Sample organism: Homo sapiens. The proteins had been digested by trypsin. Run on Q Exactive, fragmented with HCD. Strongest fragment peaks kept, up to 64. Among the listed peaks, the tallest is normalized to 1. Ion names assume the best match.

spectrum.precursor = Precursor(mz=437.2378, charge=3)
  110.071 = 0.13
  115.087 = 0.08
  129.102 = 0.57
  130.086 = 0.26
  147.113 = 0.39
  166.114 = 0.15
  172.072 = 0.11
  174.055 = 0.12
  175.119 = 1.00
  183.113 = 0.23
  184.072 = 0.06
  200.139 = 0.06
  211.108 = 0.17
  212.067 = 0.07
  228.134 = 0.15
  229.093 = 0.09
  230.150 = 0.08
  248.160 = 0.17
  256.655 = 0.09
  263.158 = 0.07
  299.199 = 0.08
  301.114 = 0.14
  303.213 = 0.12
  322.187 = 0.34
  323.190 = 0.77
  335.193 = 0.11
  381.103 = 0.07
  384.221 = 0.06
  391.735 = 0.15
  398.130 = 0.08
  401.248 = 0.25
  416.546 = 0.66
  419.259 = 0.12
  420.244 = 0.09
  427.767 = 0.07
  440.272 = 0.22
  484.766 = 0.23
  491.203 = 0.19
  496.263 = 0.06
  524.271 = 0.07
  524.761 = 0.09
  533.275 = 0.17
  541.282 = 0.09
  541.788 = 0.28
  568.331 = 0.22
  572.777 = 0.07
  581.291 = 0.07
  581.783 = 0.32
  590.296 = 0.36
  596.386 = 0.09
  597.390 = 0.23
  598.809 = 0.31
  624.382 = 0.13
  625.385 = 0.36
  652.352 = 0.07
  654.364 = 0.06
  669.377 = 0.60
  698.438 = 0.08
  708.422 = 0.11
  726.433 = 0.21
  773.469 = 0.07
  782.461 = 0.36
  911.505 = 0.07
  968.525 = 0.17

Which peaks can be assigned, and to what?
147.11 (y1 +K), 303.21 (y2 +R), 440.27 (y3 +H), 568.33 (y4 +Q), 669.38 (y5 +T), 335.19 (y5^2), 782.46 (y6 +I), 391.74 (y6^2), 911.51 (y7 +E), 968.53 (y8 +G), 484.77 (y8^2), 541.79 (y9^2 +N), 598.81 (y10^2 +N), 228.13 (b2 +LN), 129.10 (y1-18), 130.09 (y1-17), 652.35 (y5-17), 533.28 (y9-17^2), 590.30 (y10-17^2), 211.11 (b2-17), 200.14 (a2), 301.11 (int(NGE)), 110.07 (imm(H))

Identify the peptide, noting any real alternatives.
LNNGEITQHRK
Confidence: very strong, 99%
Also possible: none

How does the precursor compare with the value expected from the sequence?
Error in ppm: +1.3 (calculated m/z 437.2372).

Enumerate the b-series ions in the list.
b2.

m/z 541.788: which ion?
The peak at m/z 541.788 belongs to y9^2, i.e. the last 9 residues (NGEITQHRK), charge 2+.